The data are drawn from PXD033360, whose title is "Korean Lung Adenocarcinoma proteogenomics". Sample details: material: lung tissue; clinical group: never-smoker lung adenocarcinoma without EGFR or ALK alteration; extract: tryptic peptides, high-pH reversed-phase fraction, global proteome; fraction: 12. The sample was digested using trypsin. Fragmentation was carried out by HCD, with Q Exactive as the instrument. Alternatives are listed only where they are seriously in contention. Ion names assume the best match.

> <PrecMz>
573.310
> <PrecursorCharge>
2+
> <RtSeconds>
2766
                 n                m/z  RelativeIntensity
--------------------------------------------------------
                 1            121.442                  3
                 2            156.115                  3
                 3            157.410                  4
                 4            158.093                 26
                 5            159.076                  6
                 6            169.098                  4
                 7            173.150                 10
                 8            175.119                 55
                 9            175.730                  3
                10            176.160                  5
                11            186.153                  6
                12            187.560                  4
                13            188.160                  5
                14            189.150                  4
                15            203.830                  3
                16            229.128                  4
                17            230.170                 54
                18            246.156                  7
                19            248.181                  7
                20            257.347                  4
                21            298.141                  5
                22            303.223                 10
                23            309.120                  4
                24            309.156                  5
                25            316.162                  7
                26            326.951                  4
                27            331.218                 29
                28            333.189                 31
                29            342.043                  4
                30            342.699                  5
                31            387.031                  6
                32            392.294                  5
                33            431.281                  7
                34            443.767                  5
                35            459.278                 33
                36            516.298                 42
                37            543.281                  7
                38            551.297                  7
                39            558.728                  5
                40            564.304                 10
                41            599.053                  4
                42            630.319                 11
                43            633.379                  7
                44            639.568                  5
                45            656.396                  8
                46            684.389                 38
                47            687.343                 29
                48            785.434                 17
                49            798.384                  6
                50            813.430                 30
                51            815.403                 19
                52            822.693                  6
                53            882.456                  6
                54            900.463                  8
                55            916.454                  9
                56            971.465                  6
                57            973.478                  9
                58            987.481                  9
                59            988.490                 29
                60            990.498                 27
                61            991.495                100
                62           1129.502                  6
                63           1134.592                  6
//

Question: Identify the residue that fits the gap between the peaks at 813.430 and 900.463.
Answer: The peaks are 87.033 apart, matching serine (S) with residue mass 87.032.

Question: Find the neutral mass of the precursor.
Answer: The calculation (m/z − 1.00728) × 2 returns 1144.605 Da.

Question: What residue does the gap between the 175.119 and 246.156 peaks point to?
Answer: They sit 71.037 apart, and that matches alanine (A) (residue mass 71.037).

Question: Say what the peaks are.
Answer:
- y_1-NH3, 158.093
- SA internal, 159.076
- PA internal, 169.098
- y_1, 175.119
- y_2-NH3, 229.128
- tag ion, 230.170
- y_2, 246.156
- PAE internal, 298.141
- a_1, 303.223
- y_3-NH3, 316.162
- b_1, 331.218
- y_3, 333.189
- a_2, 431.281
- b_2, 459.278
- b_3, 516.298
- precursor-H2O 2+, 564.304
- y_6, 630.319
- a_5, 656.396
- b_5, 684.389
- y_7, 687.343
- a_6, 785.434
- b_6, 813.430
- y_8, 815.403
- b_7-H2O, 882.456
- b_7, 900.463

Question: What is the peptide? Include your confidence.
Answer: (tmt)-TQGPAESAR (99%)

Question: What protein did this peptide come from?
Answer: SLAM family member 6 (SLAMF6, Q96DU3), residues 262 to 270.

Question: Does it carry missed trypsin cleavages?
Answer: Zero missed sites.

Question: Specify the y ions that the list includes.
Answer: y1, y2, y3, y6, y7 and y8.